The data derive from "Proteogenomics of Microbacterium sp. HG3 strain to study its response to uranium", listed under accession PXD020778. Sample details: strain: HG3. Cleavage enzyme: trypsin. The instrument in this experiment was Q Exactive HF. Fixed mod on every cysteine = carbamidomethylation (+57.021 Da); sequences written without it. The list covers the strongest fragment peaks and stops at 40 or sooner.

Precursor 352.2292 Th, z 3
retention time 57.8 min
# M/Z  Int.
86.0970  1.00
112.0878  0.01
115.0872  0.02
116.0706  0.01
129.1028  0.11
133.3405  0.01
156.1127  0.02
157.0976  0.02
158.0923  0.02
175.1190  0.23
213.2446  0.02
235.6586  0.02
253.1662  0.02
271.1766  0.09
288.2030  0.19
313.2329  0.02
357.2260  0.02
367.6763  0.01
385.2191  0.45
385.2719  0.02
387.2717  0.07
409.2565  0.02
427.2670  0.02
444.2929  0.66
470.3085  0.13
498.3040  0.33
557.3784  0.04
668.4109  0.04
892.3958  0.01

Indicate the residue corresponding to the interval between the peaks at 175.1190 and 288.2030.
Peak-to-peak difference 113.0840; matches leucine or isoleucine (L/I), residue mass 113.0841.

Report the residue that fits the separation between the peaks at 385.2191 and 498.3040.
The step is 113.0849; leucine or isoleucine (L/I) has residue mass 113.0841 and matches it.

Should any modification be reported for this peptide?
None.

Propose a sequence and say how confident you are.
#1 LRDILGVLR	near certain

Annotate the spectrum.
86.10	imm L/I
112.09	imm R-NH3
129.10	internal GV-CO
157.10	internal GV
158.09	y1-NH3+
175.12	y1+
253.17	b2-NH3+
271.18	y2-NH3+
288.20	y2+
357.23	a3+
385.22	b3+
387.27	y3+
427.27	y4-NH3+
444.29	y4+
470.31	a4+
498.30	b4+
557.38	y5+
668.41	b6+

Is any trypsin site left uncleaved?
1 left uncut: after R2.

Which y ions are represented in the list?
y1, y2, y3, y4 and y5.

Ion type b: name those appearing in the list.
b3, b4 and b6.